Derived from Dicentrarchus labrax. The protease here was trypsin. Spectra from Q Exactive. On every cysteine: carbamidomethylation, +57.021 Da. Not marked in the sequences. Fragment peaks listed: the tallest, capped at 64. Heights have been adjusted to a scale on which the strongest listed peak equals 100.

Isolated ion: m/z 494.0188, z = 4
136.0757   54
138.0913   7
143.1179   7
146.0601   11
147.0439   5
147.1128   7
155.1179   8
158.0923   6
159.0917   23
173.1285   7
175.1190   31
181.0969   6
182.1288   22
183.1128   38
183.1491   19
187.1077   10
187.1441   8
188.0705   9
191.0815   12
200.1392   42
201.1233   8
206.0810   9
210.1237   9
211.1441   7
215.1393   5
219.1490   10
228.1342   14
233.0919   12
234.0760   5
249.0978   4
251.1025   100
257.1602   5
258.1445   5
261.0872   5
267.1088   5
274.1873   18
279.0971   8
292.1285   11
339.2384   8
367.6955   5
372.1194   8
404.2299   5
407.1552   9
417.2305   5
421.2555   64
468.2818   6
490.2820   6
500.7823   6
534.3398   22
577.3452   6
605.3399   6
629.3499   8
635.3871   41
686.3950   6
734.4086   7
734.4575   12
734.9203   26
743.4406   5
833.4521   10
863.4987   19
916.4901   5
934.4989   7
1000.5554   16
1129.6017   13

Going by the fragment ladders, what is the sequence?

The precursor has m/z 494.0188 and charge 4+, which gives a neutral mass of 1972.046 Da.

y-ion series, C-terminus onward, starting at 19.018 (water plus a proton):
y1 175.1190: +156.1012 = R
y2 274.1873: +99.0683 = V
y3 421.2555: +147.0682 = F
y4 534.3398: +113.0843 = L/I
y5 635.3871: +101.0473 = T
y6 734.4575: +99.0704 = V
y7 863.4987: +129.0412 = E
y8 1000.5554: +137.0567 = H
y9 1129.6017: +129.0463 = E
The gap from the last y ion to the whole peptide (MH+) is 843.45, which corresponds to a gap that this step does not resolve

b series (read from the N-terminus; start 1.007, a proton):
b2 279.0971: +278.0898 = tentatively D + Y, or F + M, or M + M(+15.99), order unknown
b3 407.1552: +128.0581 = Q

The complement of y 1129.6017 lies 437.30 from b 407.1552: a gap that this step does not resolve

From these steps alone: [278.0898 Da]Q[437.30 Da]EHEVTLFVR. Leu and Ile weigh the same, so both are written L.

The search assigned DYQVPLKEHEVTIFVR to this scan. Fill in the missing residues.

The gap of 278.0898 is DY, calculated 278.090.
The gap of 437.30 is VPLK, calculated 437.300.
The peptide's calculated mass is 1972.042 Da.

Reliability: almost certain
Annotated peaks:
175.1190 → y(1)
274.1873 → y(2)
421.2555 → y(3)
534.3398 → y(4)
635.3871 → y(5)
734.4575 → y(6)
863.4987 → y(7)
1000.5554 → y(8)
500.7823 → y(8) 2+
1129.6017 → y(9)
629.3499 → y(10) 2+
279.0971 → b(2)
407.1552 → b(3)
158.0923 → y(1)-NH3
257.1602 → y(2)-NH3
404.2299 → y(3)-NH3
261.0872 → b(2)-H2O
251.1025 → a(2)
173.1285 → int(VT-CO)
183.1128 → int(VT-H2O)
183.1491 → int(PL-CO)
187.1441 → int(TI-CO)
200.1392 → int(QV-CO)
201.1233 → int(VT)
211.1441 → int(PL)
215.1393 → int(TI)
228.1342 → int(QV)
249.0978 → int(EH-H2O)
258.1445 → int(KE)
267.1088 → int(EH)
292.1285 → int(YQ)
339.2384 → int(PLK)
468.2818 → int(PLKE)
605.3399 → int(PLKEH)
136.0757 → imm(Y)